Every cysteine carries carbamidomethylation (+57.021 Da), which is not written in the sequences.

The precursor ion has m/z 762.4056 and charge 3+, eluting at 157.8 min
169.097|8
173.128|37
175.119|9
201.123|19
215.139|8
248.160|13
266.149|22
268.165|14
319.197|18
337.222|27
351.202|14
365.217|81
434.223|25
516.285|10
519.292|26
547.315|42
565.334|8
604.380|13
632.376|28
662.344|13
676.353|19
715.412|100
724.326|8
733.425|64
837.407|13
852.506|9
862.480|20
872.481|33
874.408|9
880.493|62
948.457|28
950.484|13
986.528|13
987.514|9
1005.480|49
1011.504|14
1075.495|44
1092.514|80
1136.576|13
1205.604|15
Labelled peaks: 248.16 -> y(2) +TK, 319.20 -> y(3) +A, 434.22 -> y(4) +D, 547.32 -> y(5) +L, 676.35 -> y(6) +E, 948.46 -> y(9) +GQS, 1005.48 -> y(10) +G, 1092.51 -> y(11) +S, 1205.60 -> y(12) +L, 201.12 -> b(2) +TV, 565.33 -> b(6), 874.41 -> y(8)-17, 1075.50 -> y(11)-17, 173.13 -> a(2), 266.15 -> internal-PPA, 268.17 -> internal-PAV, 365.22 -> internal-VPPA, 519.29 -> internal-PPAVPG
Peptide candidates:
* TVPPAVPGITFLSGGQSELDATK (prob. 99%)
Theoretical neutral mass: 2284.1951 Da
Error: -0.0 ppm
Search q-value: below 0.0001
Protein's organism: Schistosoma mansoni
Order not fixed by the main ion series: T1-V2, P3-V6, P7-F11, G15-S17, T22-K23

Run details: The sample was sourced from Schistosoma mansoni. Digestion enzyme: trypsin.